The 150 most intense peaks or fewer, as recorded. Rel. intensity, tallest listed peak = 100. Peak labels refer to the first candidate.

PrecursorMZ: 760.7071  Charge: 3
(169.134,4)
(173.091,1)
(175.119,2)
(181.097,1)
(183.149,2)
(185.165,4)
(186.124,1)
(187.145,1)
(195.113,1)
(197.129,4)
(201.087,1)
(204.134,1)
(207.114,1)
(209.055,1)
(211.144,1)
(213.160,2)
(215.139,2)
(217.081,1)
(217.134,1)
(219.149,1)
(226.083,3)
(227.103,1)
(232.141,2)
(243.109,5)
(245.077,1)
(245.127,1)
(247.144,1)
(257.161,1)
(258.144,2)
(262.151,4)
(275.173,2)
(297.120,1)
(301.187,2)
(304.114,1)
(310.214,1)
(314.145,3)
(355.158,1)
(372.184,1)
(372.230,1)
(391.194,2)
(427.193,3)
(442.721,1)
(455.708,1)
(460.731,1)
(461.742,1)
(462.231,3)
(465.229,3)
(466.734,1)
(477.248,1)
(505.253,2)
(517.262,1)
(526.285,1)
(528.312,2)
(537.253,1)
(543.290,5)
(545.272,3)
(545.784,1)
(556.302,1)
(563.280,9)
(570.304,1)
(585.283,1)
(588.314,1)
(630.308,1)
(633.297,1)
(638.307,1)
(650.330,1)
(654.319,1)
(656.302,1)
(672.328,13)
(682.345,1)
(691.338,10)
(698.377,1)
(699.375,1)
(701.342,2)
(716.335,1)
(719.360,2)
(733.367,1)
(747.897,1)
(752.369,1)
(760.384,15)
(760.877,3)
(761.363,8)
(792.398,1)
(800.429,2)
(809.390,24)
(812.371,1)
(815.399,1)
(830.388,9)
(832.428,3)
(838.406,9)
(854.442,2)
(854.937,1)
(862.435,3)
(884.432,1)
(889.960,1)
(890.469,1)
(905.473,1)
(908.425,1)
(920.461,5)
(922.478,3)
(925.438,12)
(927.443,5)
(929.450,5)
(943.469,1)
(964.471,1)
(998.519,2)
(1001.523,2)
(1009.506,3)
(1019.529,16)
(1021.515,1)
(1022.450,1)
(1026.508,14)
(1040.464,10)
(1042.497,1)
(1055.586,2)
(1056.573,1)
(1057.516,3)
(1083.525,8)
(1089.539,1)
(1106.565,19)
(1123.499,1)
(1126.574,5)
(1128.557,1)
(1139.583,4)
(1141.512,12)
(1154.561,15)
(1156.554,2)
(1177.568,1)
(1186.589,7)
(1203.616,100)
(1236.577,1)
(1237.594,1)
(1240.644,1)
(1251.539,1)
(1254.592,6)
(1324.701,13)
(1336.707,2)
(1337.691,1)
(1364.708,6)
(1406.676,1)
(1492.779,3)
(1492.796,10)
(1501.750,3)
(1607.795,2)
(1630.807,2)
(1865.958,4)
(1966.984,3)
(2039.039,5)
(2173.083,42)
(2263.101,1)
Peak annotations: y1+ +R 175.119, y2+ +S 262.151, y3+ +E 391.194, y4+ +A 462.231, y5+ +T 563.280, y6+ +Q 691.338, y7+ +F 838.406, y8+ +S 925.438, y9+ +D 1040.464, y10+ +T 1141.512, y11+ +L 1254.592, b5+ 630.308, b6+ +A 701.342, b7+ +E 830.388, b8+ +P 927.443, b9+ +V 1026.508, b10++ +L 570.304, b11+ +T 1240.644, y2-NH3+ 245.127, y5-H2O+ 545.272, y9-H2O+ 1022.450, y10-H2O+ 1123.499, y11-H2O+ 1236.577, b7-H2O+ 812.371, b8-NH3++ 455.708, a9+ 998.519, internal-TDS 304.114, internal-PVL 310.214, internal-PVLTD 526.285
Likeliest peptide: KKDEEAEPVLTDSFQTAESR (99%)
Molecular formula: C96H154N26O38 | Precursor mass error: +3.4 ppm | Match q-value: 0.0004 | Neutral mass: 2279.099 Da

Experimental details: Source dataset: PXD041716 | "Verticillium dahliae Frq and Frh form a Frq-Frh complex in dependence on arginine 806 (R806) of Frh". The material is from Verticillium dahliae JR2. Recorded for this sample: strain: JR2; material: mycelium; medium: simulated xylem medium; time: 2 days; extract: GFP pull-down eluate. Proteolysis: trypsin. Instrument: Q Exactive HF. Where isotope peaks gave a fragment's charge, it was converted to its singly charged m/z.